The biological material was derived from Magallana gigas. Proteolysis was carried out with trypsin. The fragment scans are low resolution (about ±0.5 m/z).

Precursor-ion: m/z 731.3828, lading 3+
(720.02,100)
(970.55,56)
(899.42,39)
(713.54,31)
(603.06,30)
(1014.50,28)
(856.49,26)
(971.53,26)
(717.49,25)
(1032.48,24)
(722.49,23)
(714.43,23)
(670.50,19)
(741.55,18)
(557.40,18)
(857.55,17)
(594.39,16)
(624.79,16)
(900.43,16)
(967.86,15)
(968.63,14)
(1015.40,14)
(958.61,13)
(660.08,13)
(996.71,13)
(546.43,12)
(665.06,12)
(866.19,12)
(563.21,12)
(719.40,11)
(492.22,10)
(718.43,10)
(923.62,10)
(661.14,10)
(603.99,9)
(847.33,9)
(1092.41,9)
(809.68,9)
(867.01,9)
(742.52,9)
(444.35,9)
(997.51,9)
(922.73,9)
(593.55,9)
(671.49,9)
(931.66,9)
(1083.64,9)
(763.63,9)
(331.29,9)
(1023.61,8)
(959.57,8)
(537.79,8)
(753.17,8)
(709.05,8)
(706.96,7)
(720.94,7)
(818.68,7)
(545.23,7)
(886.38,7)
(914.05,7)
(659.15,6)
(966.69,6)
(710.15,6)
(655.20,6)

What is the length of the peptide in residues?
Length: 19 residues.

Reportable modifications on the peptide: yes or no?
No.

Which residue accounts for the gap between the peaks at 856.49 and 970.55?
Observed difference: 114.06. Matching residue: asparagine (N). Residue mass: 114.04.

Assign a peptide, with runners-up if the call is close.
QEYKEGEMNLNDALLLAIK
Chance of being right: 99%

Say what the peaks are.
331.29 y(3)+, 444.35 y(4)+, 557.40 y(5)+, 603.06 b(10)-H2O++, 665.06 y(12)++, 670.50 y(6)+, 671.49 y(6)+ isotope, 741.55 y(7)+, 742.52 y(7)+ isotope, 818.68 b(14)++, 847.33 b(7)-NH3+, 856.49 y(8)+, 857.55 y(8)+ isotope, 886.38 y(16)++, 931.66 b(16)++, 970.55 y(9)+, 971.53 y(9)+ isotope, 1014.50 b(18)-H2O++, 1023.61 b(18)++ or y(18)-H2O++, 1032.48 y(18)++, 1083.64 y(10)+